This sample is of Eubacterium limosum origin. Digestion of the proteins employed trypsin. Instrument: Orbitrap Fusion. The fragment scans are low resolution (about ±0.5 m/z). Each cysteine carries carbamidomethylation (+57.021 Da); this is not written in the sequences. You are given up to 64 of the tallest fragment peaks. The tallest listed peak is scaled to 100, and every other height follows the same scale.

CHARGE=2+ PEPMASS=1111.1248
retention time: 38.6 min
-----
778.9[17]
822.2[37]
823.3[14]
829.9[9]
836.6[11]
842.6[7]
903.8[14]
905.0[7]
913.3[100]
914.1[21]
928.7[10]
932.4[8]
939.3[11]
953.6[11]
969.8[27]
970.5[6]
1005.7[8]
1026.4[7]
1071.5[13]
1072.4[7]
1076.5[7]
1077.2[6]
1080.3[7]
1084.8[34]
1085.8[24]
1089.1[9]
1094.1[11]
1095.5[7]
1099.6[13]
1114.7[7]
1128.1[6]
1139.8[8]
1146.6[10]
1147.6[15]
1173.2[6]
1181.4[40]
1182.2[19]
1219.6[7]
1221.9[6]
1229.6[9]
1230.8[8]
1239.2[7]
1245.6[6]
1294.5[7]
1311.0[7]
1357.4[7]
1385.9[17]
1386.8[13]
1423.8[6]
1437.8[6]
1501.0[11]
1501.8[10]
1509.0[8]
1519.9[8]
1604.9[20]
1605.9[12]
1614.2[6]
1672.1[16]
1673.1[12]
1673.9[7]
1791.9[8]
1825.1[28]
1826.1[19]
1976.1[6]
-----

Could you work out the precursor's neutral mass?
2220.235 Da, calculated as (m/z − 1.00728) × 2.

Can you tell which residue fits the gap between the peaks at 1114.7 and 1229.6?
Gap: 114.9 | Match: aspartate (D) | Residue mass: 115.0

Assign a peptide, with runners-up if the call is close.
- GLLLPNLDGVDSVEQQIAIVK (0.99)

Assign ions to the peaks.
y17^2 = 913.3 | y17 = 1825.1 | y18^2 = 969.8 | y17 13C = 1826.1 | y13 = 1385.9 | y13 13C = 1386.8 | b8 = 836.6 | y14 = 1501.0 | y8 = 928.7 | y11 = 1229.6 | y11 13C = 1230.8 | b17 = 1791.9 | y19^2 = 1026.4 | y12-H2O = 1311.0 | y10 = 1114.7 | b19 = 1976.1 | y15 = 1614.2

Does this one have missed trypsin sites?
Zero missed sites.

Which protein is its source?
Extradiol ring-cleavage dioxygenase (B2M23_16975, A0AAC9W4N4), residues 419 to 439.

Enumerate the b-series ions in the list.
b8, b17 and b19.

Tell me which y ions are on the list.
y8, y10, y11, y13, y14, y15, y17, y18 and y19.